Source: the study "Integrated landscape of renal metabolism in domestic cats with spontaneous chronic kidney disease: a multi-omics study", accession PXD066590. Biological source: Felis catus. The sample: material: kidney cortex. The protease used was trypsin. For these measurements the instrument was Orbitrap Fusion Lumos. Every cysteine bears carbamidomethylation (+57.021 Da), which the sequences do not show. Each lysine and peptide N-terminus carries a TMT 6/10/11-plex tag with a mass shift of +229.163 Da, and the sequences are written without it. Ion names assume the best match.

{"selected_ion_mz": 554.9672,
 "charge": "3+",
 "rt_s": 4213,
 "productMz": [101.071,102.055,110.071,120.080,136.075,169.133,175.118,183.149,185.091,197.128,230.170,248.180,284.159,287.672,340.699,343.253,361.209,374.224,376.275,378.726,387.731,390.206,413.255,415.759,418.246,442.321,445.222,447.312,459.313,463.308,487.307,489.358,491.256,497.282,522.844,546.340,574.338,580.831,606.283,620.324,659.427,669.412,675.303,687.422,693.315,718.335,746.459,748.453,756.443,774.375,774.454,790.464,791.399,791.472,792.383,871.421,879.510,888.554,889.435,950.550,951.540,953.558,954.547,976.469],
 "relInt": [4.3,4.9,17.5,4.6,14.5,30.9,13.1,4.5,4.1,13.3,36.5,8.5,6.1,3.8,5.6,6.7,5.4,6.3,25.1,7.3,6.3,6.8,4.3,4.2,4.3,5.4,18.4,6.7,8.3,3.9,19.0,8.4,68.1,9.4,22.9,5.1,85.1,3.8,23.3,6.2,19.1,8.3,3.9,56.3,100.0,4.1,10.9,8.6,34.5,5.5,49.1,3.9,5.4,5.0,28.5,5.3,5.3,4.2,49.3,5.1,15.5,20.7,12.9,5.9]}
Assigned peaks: 175.118 y1 +R, 390.206 y3 +SQ, 491.256 y4 +T, 606.283 y5 +N(deam), 693.315 y6 +S, 792.383 y7 +V, 889.435 y8 +P, 445.222 y8++, 976.469 y9 +S, 374.224 b2 +GS, 487.307 b3 +L, 574.338 b4 +S, 687.422 b5 +L, 774.454 b6 +S, 675.303 y6-H2O, 774.375 y7-H2O, 871.421 y8-H2O, 669.412 b5-H2O, 756.443 b6-H2O, 459.313 a3, 546.340 a4, 659.427 a5, 746.459 a6, 169.133 internal PV-CO, 185.091 internal SP, 197.128 internal PV, 284.159 internal SPV, 101.071 imm Q, 230.170 whole tag
Candidate: GSLSLSPVSN(deam)TSQR
Conf.: 0.99
PTMs: deamidation on N10
Chemical formula: C66[13C]4H120N19[15N]O26
Precursor mass error: +0.6 ppm
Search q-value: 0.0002
Protein match: Sterol carrier protein 2 (SCP2, A0ABI7ZBT2)
Location: 141-154
Organism: Felis catus
Order not shown by the fragments: G1-S2, S12-Q13